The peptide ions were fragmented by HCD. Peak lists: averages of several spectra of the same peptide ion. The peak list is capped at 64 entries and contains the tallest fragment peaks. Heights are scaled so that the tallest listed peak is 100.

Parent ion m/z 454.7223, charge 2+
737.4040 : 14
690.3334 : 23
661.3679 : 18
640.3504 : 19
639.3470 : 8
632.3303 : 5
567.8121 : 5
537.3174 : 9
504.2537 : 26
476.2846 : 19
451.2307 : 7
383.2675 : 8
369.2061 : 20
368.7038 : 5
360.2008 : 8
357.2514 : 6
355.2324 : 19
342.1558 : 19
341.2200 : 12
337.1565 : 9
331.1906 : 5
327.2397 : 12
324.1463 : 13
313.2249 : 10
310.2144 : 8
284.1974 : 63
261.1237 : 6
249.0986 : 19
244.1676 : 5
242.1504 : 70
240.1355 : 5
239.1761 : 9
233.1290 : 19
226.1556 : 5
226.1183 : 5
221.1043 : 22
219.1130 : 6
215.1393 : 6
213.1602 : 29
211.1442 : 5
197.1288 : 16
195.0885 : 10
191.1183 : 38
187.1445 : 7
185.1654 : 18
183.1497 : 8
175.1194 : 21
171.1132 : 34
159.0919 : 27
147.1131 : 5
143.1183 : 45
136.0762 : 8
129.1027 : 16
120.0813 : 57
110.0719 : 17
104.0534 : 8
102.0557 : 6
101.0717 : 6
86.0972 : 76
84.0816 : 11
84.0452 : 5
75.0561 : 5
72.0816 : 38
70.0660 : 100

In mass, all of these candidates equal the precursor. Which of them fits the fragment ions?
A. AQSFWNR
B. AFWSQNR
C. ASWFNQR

B
Looking at matched b and y ions, we get 1 for A, 4 for B and 1 for C.

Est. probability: 98%
What each peak is: {"imm(Q-NH3)": 84.0452, "imm(Q)": 101.0717, "imm(F)": 120.0813, "imm(W)": 159.0919, "y1": 175.1194, "a2": 191.1183, "b2": 219.1130, "y5-NH3 2+": 337.1565, "y4": 504.2537, "y5": 690.3334}